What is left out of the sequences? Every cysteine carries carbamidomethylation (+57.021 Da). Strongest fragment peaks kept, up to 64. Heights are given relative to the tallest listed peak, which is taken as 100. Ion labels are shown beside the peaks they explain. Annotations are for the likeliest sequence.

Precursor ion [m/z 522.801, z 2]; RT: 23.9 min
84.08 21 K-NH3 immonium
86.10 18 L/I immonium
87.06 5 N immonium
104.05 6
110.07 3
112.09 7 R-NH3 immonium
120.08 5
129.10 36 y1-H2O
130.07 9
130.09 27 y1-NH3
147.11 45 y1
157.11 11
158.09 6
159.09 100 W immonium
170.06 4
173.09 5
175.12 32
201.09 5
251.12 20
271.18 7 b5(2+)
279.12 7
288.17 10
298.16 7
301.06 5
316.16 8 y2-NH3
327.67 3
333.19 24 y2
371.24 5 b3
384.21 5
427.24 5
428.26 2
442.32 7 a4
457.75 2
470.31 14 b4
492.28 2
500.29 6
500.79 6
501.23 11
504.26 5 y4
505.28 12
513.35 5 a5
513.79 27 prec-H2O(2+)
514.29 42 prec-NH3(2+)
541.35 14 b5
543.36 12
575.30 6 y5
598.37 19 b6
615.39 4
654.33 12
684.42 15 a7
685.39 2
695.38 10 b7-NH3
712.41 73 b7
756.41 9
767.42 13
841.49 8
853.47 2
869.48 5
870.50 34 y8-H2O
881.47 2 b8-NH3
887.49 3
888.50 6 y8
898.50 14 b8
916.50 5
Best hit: RTLVAGNWK
ID confidence: confident
Modifications: none
Calculated monoisotopic mass: 1043.5876 Da
Bonds covered: 7 of 8
Protein: Triosephosphate isomerase (tpiA, Q0RH07)
Protein positions: 30-38
Protein's organism: Frankia alni
Probably co-isolated: RAGTDLAALR/2 at m/z 522.30, with y1 175.12, y5 543.36, b8 756.41, b9 869.48, y9 887.49

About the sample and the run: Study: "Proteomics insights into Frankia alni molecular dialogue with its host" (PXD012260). The sample under study is from Frankia alni ACN14a. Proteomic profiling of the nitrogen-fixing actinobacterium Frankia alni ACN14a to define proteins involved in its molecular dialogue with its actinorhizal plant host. Conditions of this sample: strain: ACN14a. The protease used was trypsin. Mass spectrometer: Q Exactive.